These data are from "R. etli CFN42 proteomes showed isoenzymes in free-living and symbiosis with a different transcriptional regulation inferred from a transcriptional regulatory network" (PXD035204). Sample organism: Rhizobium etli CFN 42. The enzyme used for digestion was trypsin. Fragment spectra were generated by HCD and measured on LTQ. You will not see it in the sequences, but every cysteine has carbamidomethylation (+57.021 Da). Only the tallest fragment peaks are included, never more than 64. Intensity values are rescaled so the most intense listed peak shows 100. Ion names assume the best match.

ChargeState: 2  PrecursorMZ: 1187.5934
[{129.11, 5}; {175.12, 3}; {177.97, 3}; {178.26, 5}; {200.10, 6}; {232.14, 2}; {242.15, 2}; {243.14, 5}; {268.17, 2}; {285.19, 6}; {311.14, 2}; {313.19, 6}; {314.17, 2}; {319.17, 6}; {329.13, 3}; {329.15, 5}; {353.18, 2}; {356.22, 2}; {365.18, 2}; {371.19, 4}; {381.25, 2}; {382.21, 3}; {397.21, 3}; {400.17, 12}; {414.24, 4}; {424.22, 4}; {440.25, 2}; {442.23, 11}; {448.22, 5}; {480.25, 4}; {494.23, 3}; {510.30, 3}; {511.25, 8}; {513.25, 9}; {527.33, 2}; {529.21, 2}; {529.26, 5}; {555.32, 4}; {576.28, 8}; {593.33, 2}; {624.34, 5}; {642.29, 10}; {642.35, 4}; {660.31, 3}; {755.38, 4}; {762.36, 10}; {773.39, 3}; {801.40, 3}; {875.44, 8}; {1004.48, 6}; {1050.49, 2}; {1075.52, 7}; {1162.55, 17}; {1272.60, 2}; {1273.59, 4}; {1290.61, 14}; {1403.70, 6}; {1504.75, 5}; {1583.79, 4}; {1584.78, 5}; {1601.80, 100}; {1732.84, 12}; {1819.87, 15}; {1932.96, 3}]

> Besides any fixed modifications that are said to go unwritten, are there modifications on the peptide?
No modification to report.

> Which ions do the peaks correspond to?
y1 = 175.12 | b3 = 200.10 | y2 = 232.14 | int LQ = 242.15 | int IE = 243.14 | a4 = 285.19 | b4 = 313.19 | int AIE = 314.17 | y3 = 319.17 | int IEL = 356.22 | int GAIE = 371.19 | a5 = 414.24 | b5-H2O = 424.22 | int PTLQ = 440.25 | b5 = 442.23 | y4 = 448.22 | b6 = 555.32 | y5 = 576.28 | b7-H2O = 624.34 | b7 = 642.35 | b8-H2O = 755.38 | y6 = 762.36 | b8 = 773.39 | y14++ = 801.40 | y7 = 875.44 | y8 = 1004.48 | y9 = 1075.52 | y10 = 1162.55 | y11-H2O = 1272.60 | y11-NH3 = 1273.59 | y11 = 1290.61 | y12 = 1403.70 | y13 = 1504.75 | y14-H2O = 1583.79 | y14-NH3 = 1584.78 | y14 = 1601.80 | y15 = 1732.84 | y16 = 1819.87 | y17 = 1932.96

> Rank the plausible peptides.
AGAIELSMPTLQSAELWQESGR
Confidence: 99%

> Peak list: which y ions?
y1, y2, y3, y4, y5, y6, y7, y8, y9, y10, y11, y12, y13, y14, y15, y16 and y17.

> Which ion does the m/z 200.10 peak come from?
The ion at m/z 200.10 is b3, corresponding to the first 3 residues (AGA), charge 1+.

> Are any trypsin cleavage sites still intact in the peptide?
None were missed.

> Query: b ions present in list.
b3, b4, b5, b6, b7 and b8.